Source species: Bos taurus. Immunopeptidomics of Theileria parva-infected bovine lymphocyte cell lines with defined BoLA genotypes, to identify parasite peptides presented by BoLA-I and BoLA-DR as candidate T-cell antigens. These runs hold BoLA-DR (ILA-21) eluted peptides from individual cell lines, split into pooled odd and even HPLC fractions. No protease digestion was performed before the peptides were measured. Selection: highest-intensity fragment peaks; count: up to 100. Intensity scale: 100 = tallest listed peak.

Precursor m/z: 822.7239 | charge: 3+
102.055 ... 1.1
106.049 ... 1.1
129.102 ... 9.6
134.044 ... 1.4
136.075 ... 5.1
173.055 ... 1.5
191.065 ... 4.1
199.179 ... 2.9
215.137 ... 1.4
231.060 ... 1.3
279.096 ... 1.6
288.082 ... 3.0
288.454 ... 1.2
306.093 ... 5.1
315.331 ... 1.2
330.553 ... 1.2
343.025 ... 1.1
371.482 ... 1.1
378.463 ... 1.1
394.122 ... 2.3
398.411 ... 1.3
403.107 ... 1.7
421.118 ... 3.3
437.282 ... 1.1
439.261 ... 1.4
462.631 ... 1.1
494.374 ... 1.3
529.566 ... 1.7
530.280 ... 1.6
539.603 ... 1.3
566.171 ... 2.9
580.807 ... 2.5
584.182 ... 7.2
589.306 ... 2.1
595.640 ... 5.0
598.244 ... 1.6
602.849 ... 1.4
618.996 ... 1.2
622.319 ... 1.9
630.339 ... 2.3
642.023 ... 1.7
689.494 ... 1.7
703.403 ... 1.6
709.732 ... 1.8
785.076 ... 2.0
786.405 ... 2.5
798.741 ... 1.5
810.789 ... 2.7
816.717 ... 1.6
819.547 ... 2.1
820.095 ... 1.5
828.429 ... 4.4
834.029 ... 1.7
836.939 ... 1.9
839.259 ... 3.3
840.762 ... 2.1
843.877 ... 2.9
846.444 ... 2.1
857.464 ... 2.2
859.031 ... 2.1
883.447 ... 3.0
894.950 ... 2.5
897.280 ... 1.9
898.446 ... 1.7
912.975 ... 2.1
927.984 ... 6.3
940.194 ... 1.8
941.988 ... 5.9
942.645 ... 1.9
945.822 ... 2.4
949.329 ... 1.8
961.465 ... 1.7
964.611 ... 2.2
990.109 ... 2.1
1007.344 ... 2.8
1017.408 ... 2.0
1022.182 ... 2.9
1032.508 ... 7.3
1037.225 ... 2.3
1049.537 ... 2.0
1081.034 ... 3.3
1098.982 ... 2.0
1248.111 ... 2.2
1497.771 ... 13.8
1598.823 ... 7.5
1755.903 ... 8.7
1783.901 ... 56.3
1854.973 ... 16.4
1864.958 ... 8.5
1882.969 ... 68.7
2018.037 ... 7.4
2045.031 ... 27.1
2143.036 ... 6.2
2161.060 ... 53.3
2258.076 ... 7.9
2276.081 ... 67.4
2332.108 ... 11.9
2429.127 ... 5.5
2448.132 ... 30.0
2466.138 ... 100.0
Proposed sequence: FGVRTSPTGEKVTHTGQVYDDGD
ID confidence: 0.99
Formula: C105H160N30O39
Monoisotopic mass: 2465.1459 Da
Explained intensity: 70%
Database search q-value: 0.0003
Protein match: NADH dehydrogenase [ubiquinone] iron-sulfur protein 6, mitochondrial (NDUFS6, P23934)
Position in protein: 28-50
Species: Bos taurus
Observed mass: 2465.150 Da
Order taken from the database: F1-T8, G9-E10, T13-H14
Peak labels: y1 +D 134.044; y2 +G 191.065; y3 +D 306.093; y4 +D 421.118; y5 +Y 584.182; b8 846.444; b10 +GE 1032.508; b11²⁺ +K 580.807; b12²⁺ +V 630.339; b14 +TH 1497.771; b15 +T 1598.823; b16²⁺ +G 828.429; b17 +Q 1783.901; b18 +V 1882.969; b18²⁺ 941.988; b20 +YD 2161.060; b20²⁺ 1081.034; b21 +D 2276.081; y2-H2O 173.055; y3-H2O 288.082; y4-H2O 403.107; y5-H2O 566.171; b17-H2O²⁺ 883.447; b18-H2O 1864.958; b20-H2O 2143.036; b21-H2O 2258.076; a17 1755.903; a18 1854.973; precursor-H2O³⁺ 816.717; precursor 2466.138; int(DD) 231.060; int(YD) 279.096; int(YDD) 394.122; Imm-E 102.055; Imm-Y 136.075